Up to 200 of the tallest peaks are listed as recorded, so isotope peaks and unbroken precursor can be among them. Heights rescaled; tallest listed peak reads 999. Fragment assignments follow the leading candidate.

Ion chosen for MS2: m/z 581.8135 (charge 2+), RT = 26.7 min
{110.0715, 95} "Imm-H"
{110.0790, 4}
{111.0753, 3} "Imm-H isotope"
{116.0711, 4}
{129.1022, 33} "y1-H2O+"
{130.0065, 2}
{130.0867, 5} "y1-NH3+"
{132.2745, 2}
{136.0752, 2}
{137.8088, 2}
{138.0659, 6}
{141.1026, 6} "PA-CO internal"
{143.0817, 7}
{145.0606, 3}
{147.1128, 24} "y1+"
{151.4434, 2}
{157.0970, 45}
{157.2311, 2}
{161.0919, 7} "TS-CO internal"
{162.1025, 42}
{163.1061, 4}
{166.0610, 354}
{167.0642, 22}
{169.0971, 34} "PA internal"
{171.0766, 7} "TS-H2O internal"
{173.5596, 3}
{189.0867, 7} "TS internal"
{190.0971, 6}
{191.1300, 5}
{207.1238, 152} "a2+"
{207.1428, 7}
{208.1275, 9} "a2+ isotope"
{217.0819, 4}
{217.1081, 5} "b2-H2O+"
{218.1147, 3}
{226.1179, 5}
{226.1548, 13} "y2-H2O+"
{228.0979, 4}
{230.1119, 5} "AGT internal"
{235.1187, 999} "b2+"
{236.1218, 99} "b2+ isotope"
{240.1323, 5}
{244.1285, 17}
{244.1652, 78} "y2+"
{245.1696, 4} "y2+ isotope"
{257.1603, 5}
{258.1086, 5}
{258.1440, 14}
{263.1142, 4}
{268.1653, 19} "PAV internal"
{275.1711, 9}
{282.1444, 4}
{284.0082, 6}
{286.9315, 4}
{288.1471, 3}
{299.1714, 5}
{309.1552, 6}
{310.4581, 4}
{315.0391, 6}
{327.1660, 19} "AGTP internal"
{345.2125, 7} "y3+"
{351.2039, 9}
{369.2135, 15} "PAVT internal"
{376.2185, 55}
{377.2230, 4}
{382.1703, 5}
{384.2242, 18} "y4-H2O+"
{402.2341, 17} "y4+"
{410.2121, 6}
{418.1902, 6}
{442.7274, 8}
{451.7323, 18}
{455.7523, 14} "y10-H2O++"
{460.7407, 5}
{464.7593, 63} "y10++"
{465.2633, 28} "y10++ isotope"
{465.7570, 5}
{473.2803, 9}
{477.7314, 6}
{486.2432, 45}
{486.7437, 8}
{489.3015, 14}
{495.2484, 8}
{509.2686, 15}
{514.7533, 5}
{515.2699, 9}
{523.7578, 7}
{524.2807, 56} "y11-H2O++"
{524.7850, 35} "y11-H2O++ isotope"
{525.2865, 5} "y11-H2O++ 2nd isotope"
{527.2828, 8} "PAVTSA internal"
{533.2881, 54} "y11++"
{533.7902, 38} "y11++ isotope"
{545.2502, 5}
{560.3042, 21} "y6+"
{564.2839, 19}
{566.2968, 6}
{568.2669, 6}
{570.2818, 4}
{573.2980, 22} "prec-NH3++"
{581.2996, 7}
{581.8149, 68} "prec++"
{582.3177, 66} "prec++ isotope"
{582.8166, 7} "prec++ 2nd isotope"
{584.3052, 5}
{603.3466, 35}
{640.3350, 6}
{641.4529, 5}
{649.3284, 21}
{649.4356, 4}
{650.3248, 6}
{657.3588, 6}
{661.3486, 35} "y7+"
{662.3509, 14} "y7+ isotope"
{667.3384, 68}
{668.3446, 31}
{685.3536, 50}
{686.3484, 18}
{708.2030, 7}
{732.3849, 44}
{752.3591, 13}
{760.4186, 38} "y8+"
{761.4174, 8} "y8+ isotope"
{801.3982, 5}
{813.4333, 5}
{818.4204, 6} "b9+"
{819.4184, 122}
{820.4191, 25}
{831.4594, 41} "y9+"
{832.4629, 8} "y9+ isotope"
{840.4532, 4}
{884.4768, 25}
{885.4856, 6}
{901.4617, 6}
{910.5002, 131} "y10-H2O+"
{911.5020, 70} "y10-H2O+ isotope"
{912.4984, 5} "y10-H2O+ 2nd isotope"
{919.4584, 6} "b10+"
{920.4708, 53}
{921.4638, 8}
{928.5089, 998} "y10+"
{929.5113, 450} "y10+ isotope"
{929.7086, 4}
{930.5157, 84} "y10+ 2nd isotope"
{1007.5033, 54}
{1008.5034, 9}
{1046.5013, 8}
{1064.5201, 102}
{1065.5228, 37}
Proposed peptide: PHPAVTSAGTPK, almost certain, 99%
Mods: none | Molecular formula: C51H83N15O16 | Calculated monoisotopic mass: 1161.6142 Da | Matched intensity: 70% | Protein: Cyclin-dependent kinase 5 activator 1 (CDK5R1, Q15078) | Position in protein: 129-140 | Taxon: Homo sapiens | Residues the ladder does not order: S7-A8

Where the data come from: Organism(s): Homo sapiens. Fragmentation mode: HCD.